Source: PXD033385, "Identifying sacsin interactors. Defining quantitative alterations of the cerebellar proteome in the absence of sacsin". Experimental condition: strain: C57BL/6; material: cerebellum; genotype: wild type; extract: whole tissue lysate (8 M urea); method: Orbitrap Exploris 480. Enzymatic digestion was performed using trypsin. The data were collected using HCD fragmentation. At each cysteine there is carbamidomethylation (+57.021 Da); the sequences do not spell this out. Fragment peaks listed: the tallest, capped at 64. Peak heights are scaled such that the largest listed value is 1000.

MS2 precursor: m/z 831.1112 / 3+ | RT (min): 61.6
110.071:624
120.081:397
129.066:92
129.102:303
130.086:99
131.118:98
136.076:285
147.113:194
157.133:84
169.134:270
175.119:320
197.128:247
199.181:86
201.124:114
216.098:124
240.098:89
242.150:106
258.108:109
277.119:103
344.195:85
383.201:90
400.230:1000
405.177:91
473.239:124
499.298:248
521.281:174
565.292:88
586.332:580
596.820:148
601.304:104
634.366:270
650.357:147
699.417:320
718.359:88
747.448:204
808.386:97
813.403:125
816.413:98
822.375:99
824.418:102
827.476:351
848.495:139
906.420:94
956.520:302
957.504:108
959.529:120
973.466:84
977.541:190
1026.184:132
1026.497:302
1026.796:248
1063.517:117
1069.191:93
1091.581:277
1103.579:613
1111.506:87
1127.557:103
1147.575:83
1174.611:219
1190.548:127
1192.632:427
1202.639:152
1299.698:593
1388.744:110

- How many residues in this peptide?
  It contains 22 residues.

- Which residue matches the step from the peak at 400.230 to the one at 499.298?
  Gap 99.068: valine (V), residue mass 99.068.

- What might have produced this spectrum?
  1. AAIHQILTENTPVFEQLSVPQR 99%

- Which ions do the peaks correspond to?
  400.230 (y3) | 110.071 (imm. H) | 1103.579 (y9) | 1299.698 (y11) | 586.332 (y5) | 1192.632 (b11) | 120.081 (imm. F) | 827.476 (y7) | 175.119 (y1) | 699.417 (y6) | 956.520 (y8) | 1091.581 (b10) | 634.366 (b6) | 169.134 (internal PV-CO) | 499.298 (y4) | 197.128 (internal PV) | 1174.611 (b11-H2O) | 747.448 (b7) | 977.541 (b9) | 521.281 (b5) | 1202.639 (y10) | 596.820 (b11 2+) | 650.357 (y11 2+) | 848.495 (b8) | 813.403 (y14-H2O 2+) | 473.239 (internal PVFE) | 216.098 (internal NT) | 959.529 (b9-H2O) | 201.124 (internal LS) | 1388.744 (b13) | 258.108 (internal EQ) | 242.150 (internal QI) | 277.119 (internal FE) | 824.418 (b15-NH3 2+) | 405.177 (internal FEQ) | 383.201 (y3-NH3) | 240.098 (internal EQ-H2O) | 344.195 (internal PVF)

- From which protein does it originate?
  Tudor and KH domain-containing protein (Tdrkh, Q80VL1, Mus musculus), residues 113 to 134.

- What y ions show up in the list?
  y1, y3, y4, y5, y6, y7, y8, y9, y10 and y11.

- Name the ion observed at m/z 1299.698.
  mz=1299.698; ion=y11; description=the last 11 residues (PVFEQLSVPQR), charge 1+